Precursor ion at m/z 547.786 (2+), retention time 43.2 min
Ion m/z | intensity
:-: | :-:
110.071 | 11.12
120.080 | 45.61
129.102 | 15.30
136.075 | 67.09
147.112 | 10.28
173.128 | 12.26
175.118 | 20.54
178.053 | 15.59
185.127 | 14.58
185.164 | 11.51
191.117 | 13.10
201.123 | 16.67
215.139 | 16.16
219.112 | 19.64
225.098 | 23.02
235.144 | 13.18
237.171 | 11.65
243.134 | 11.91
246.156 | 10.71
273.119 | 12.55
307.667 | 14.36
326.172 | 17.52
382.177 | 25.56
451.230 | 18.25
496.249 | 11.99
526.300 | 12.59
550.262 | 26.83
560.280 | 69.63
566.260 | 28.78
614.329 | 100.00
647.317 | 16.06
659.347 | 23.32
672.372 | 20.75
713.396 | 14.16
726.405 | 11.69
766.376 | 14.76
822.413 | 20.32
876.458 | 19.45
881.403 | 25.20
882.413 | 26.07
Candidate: FAYVPFGAGR(+10)
Conf.: 60%
Interpreted peaks: 120.080 -> F immonium, 136.075 -> Y immonium, 185.127 -> y1, 191.117 -> a2, 219.112 -> b2, 307.667 -> y6++, 382.177 -> b3, 614.329 -> y6, 713.396 -> y7, 876.458 -> y8

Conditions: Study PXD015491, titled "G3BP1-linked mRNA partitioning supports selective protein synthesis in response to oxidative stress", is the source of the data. Sample source (organism): Homo sapiens. The enzyme used for digestion was trypsin. The measurements used Orbitrap Fusion Lumos as the mass spectrometer and HCD for fragmentation.